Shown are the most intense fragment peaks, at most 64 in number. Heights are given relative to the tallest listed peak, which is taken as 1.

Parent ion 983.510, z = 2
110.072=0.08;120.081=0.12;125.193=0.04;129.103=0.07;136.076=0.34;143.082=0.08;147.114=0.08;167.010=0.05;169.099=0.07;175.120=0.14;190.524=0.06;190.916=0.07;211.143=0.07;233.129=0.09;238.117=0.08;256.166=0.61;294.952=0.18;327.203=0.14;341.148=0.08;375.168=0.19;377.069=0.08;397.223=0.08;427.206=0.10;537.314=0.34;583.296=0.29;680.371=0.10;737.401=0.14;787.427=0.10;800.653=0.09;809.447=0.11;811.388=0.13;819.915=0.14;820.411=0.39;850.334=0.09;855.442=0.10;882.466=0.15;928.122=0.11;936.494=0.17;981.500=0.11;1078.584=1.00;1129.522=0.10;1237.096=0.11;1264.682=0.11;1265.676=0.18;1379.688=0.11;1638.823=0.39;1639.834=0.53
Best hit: AALAPYNWPVWLGVHDR selected as M+1 (0.90)
Elemental formula: C94H133N25O22; Intensity explained: 59%; Backbone bonds with an ion: 8 of 16; From protein: C-type lectin domain family 11 member A (CLEC11A, Q9Y240); Organism: Homo sapiens; Precursor neutral mass: 1965.005 Da (M+1 peak); Stretches of unproven order: P5-W8, P9-V10, W11-L12, G13-V14, H15-D16
Marked peaks: 110.072 immonium H, 136.076 immonium Y, 143.082 b2, 169.099 internal AP, 175.120 y1, 256.166 b3, 327.203 b4, 375.168 internal PYN, 427.206 y3, 583.296 y5, 819.915 y13 2+, 820.411 y13 2+ 13C, 855.442 y14 2+, 882.466 y7, 1078.584 y9, 1638.823 y13, 1639.834 y13 13C

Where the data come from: The analysed material came from Homo sapiens. The peptides result from digestion with trypsin. Fragmentation = HCD.